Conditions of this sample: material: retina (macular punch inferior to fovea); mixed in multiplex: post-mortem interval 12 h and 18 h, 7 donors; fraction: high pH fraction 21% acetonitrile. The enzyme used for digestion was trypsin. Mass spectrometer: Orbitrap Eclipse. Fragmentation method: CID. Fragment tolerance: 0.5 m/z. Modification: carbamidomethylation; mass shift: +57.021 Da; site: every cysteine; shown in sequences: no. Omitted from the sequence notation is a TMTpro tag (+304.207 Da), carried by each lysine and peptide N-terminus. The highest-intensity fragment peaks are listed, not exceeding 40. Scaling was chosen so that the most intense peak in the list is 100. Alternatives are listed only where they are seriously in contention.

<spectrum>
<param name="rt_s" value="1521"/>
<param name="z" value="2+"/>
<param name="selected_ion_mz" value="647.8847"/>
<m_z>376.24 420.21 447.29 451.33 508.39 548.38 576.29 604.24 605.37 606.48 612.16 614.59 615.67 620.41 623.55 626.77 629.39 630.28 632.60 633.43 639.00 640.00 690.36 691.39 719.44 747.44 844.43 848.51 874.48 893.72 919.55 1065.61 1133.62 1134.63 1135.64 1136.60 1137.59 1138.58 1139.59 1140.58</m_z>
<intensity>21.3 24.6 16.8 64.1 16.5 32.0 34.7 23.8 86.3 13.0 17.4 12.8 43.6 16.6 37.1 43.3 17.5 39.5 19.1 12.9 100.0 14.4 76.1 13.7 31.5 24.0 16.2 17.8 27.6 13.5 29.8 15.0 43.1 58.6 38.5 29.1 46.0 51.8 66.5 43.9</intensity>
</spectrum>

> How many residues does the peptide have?
Residue count: 7.

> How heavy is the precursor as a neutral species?
1293.755 Da, calculated as (m/z − 1.00728) × 2.

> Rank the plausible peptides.
1) AAENPGK, confident, 99%

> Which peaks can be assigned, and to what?
p-H2O^2 639.00, y3 605.37, b4 690.36, y1 451.33, b3 576.29, a3 548.38, y4 719.44, y6 919.55, b1 376.24, y5 848.51, b2 447.29, y2 508.39, b6 844.43, b4 M+1 691.39, y3 M+1 606.48